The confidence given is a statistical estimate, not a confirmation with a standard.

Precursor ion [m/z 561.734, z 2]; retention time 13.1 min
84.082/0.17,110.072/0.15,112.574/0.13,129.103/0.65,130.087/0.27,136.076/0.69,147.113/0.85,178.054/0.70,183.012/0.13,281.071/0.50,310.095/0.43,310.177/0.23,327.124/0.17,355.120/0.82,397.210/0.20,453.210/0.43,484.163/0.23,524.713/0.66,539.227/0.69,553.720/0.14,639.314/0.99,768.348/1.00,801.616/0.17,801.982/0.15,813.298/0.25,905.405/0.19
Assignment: [Carbamidomethyl]-C[Carbamidomethyl]HEGGQSYK
How sure: 0.90
Mods: carbamidomethylation on the N-terminus and carbamidomethylation on C1; From protein: Fibronectin (FN1, P02751); Protein's organism: Homo sapiens; Measured neutral mass: 1121.453 Da; Order taken from the database: G4-Q6
Matched peaks: 768.348 y7; 639.314 y6; 147.113 y1; 355.120 b2; 136.076 Y immonium; 129.103 y1-H2O; 453.210 y8++; 130.087 y1-NH3; 813.298 b7; 310.177 y2; 484.163 b3; 397.210 y3; 84.082 K-NH3 immonium; 327.124 a2; 110.072 H immonium

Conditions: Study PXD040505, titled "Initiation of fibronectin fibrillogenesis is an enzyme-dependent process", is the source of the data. The analysed material came from Homo sapiens. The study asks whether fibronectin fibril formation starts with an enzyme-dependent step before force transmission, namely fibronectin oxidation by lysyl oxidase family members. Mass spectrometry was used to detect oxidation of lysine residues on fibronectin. The peptides result from digestion with trypsin. Frag. method: HCD.